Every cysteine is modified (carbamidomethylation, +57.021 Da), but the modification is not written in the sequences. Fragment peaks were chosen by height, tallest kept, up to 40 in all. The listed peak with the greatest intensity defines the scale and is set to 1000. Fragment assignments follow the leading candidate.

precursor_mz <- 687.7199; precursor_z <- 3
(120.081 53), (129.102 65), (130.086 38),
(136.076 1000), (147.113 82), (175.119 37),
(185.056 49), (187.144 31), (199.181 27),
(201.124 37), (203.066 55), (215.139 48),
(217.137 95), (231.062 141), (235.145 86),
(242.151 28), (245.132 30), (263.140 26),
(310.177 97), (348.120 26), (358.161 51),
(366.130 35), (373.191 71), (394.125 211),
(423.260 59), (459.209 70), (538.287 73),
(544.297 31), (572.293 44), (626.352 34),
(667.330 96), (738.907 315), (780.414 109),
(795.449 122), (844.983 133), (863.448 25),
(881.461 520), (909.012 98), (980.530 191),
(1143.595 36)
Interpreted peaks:
* 175.119 = y(1) +R
* 626.352 = y(11)^2
* 738.907 = y(13)^2 +PQ
* 795.449 = y(14)^2 +L
* 844.983 = y(15)^2 +V
* 909.012 = y(16)^2 +Q
* 245.132 = b(2) +ML
* 373.191 = b(3) +Q
* 980.530 = y(9)-H2O
* 217.137 = a(2)
* 120.081 = imm(F)
Top hit: MLQVLPQPRPNLSPFAPR
Match probability: 0.90
Not ruled out: n/a
Modifications: none
Chemical formula: C94H153N27O23S
Precursor mass error: +1.2 ppm
Intensity explained: 27%
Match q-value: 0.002
Protein's organism: Dehalobacter restrictus
Neutral mass: 2060.138 Da
Stretches of unproven order: M1-L2, P6-Q7, P8-P17
Likely interfering peptide: DDYVTLEDLYK (2+, m/z 687.33): y(1) 147.113, b(2) 231.062, y(2) 310.177, b(3) 394.125, y(3) 423.260, y(4) 538.287, y(5) 667.330, y(6) 780.414, y(7) 881.461, y(9) 1143.595

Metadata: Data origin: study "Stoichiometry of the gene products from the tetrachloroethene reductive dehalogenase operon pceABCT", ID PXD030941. This one is from Dehalobacter restrictus. Digested with trypsin. The instrument was Orbitrap Exploris 480, and the fragmentation method was HCD.